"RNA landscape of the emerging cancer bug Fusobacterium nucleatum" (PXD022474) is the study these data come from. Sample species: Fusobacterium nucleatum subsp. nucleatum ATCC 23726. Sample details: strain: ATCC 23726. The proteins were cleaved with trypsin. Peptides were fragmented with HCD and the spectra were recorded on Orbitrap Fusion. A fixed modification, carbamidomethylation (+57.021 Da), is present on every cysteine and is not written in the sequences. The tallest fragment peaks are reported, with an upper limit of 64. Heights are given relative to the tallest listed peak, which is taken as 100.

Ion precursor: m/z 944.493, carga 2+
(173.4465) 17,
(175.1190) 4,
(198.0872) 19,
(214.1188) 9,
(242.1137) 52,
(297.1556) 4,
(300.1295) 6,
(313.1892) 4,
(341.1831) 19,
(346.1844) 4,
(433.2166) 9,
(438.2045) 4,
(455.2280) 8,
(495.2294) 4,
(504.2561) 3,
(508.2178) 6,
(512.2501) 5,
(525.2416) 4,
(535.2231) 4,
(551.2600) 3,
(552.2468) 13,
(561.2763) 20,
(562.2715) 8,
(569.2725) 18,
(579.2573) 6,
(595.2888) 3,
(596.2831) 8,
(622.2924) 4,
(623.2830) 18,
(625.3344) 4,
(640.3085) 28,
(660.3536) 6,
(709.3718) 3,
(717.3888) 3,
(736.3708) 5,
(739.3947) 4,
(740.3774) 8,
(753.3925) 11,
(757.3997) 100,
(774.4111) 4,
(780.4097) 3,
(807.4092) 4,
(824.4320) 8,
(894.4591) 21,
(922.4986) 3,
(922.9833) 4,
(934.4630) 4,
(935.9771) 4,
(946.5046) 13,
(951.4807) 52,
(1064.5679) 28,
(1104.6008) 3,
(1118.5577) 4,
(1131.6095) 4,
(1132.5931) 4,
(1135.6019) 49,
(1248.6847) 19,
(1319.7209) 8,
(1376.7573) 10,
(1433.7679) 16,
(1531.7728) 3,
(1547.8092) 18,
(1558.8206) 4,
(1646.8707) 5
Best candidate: [Delta:H(2)C(2)]-TNVNGGAIALGHPVGASGNR - speculative
Assigned peaks: 175.1190 [y1]; 346.1844 [y3]; 433.2166 [y4]; 504.2561 [y5]; 561.2763 [y6]; 660.3536 [y7]; 757.3997 [y8]; 894.4591 [y9]; 951.4807 [y10]; 1064.5679 [y11]; 1135.6019 [y12]; 1248.6847 [y13]; 1319.7209 [y14]; 1376.7573 [y15]; 1433.7679 [y16]; 717.3888 [y16 2+]; 1547.8092 [y17]; 774.4111 [y17 2+]; 1646.8707 [y18]; 242.1137 [b2]; 341.1831 [b3]; 455.2280 [b4]; 512.2501 [b5]; 569.2725 [b6]; 640.3085 [b7]; 753.3925 [b8]; 824.4320 [b9]; 1131.6095 [b12]; 739.3947 [y8-H2O]; 740.3774 [y8-NH3]; 934.4630 [y10-NH3]; 438.2045 [b4-NH3]; 495.2294 [b5-NH3]; 551.2600 [b6-H2O]; 552.2468 [b6-NH3]; 622.2924 [b7-H2O]; 623.2830 [b7-NH3]; 736.3708 [b8-NH3]; 807.4092 [b9-NH3]; 214.1188 [a2]; 313.1892 [a3]; 935.9771 [parent-NH3 2+]; 300.1295 [int(NGGA)]